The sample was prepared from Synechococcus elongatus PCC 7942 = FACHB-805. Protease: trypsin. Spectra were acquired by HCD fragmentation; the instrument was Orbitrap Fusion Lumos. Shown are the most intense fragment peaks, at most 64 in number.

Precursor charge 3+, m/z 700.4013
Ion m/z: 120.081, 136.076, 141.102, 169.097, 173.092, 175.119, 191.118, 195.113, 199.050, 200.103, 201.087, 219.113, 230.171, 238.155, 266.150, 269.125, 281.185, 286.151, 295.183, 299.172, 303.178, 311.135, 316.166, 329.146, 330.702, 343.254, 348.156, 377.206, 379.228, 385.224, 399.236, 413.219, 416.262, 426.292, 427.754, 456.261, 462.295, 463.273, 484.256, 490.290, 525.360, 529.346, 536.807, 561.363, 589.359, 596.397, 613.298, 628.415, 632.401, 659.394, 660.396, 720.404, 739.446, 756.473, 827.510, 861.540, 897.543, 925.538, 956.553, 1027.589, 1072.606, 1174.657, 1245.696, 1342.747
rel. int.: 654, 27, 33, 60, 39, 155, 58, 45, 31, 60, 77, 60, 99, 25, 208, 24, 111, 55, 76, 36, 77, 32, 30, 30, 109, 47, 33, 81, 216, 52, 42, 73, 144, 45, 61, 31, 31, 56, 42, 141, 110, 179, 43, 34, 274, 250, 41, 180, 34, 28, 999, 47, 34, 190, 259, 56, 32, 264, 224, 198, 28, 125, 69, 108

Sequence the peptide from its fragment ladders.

From precursor m/z 700.4013 and charge 3+, the neutral mass comes to 2098.182 Da.

y series read C-terminus first; origin at water plus a proton (19.018):
y1 175.119: +156.101 = R
y2 303.178: +128.059 = Q
y3 416.262: +113.084 = L/I
y4 529.346: +113.084 = L/I
y5 628.415: +99.069 = V
y6 756.473: +128.058 = Q
y7 827.510: +71.037 = A
y8 956.553: +129.043 = E
y9 1027.589: +71.036 = A
y10 1174.657: +147.068 = F
y11 1245.696: +71.039 = A
y12 1342.747: +97.051 = P
How far from the last y ion to MH+? 756.44 = residues not identified by this step

b series read N-terminus first; origin at a proton (1.007):
b1 377.206: +376.199 = M(+15.99) with the terminal +229.16
b2 490.290: +113.084 = L/I
b3 589.359: +99.069 = V
b4 660.396: +71.037 = A
b? 925.538: +265.142 = residues not identified by this step
b? 1072.606: +147.068 = F

Joining the ladders at b 660.396 and y 1342.747: 97.05 = P

Matched peptide: (tmt)-M(ox)LVAPPAFAEAQVLLQR. Calculated mass: 2098.181 Da. The masses do not tell L from I, so that choice is not read from the ladders.

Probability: 99%
Peak annotations: 120.081 Imm-F; 141.102 internal AP-CO; 169.097 internal AP; 173.092 internal AE-CO; 175.119 y1; 191.118 internal AF-CO; 195.113 internal PP; 200.103 internal AQ; 201.087 internal AE; 219.113 internal AF; 230.171 tag ion; 266.150 internal APP; 286.151 y2-NH3; 299.172 internal AQV; 303.178 y2; 311.135 internal EAQ-H2O; 316.166 internal PAF; 329.146 internal EAQ; 348.156 internal FAE; 377.206 b1; 399.236 y3-NH3; 413.219 internal PPAF; 416.262 y3; 426.292 b2-CH4SO; 462.295 a2; 484.256 internal PPAFA; 490.290 b2; 525.360 b3-CH4SO; 529.346 y4; 561.363 a3; 589.359 b3; 596.397 b4-CH4SO; 613.298 internal PPAFAE; 628.415 y5; 632.401 a4; 660.396 b4; 720.404 y13++; 756.473 y6; 827.510 y7; 861.540 b7-CH4SO; 897.543 a7; 925.538 b7; 956.553 y8; 1027.589 y9; 1072.606 b8; 1174.657 y10; 1245.696 y11; 1342.747 y12